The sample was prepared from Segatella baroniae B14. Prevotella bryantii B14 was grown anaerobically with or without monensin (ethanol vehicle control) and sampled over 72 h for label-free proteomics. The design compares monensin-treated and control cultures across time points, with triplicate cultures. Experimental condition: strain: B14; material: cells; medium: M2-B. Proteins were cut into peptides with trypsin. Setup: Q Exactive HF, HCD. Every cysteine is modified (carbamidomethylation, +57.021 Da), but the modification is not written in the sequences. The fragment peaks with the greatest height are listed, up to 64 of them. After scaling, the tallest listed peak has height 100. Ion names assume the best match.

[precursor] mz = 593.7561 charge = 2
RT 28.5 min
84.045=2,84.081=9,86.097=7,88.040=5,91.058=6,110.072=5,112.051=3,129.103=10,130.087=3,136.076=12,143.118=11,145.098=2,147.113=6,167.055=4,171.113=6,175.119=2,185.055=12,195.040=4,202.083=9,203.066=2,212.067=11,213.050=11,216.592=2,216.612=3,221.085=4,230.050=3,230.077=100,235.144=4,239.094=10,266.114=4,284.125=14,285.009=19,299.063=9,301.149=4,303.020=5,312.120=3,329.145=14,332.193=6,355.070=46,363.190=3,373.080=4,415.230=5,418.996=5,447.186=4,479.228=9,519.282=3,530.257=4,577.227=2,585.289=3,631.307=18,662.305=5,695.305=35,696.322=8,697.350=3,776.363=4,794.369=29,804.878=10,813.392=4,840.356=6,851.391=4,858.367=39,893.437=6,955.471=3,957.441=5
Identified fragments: 230.077 = b2, 858.367 = y7, 695.305 = y6, 794.369 = y7-CH4SO, 631.307 = y6-CH4SO, 329.145 = b3, 136.076 = Y immonium, 212.067 = b2-H2O, 213.050 = b2-NH3, 129.103 = y1-H2O, 479.228 = y4, 202.083 = a2, 84.081 = K-NH3 immonium, 147.113 = y1, 840.356 = y7-H2O, 893.437 = y8-CH4SO, 332.193 = y3, 88.040 = a1, 415.230 = y4-CH4SO, 957.441 = y8, 530.257 = y5-CH4SO, 301.149 = a3, 130.087 = y1-NH3, 312.120 = b3-NH3, 577.227 = y5-NH3
Peptide call: DNVYTDM[Oxidation]NAK
P(correct): 99%
Formula: C48H75N13O20S | Theoretical neutral mass: 1185.4972 Da | Precursor mass error: +0.4 ppm | Cleavages seen: 6 of 9 | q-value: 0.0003 | From protein: Fibronectin type III domain protein (PBR_2610, D8DYW5) | Protein positions: 583-592 | Organism: Segatella baroniae | Precursor neutral mass: 1185.498 Da | Order not shown by the fragments: D1-N2, T5-D6, N8-A9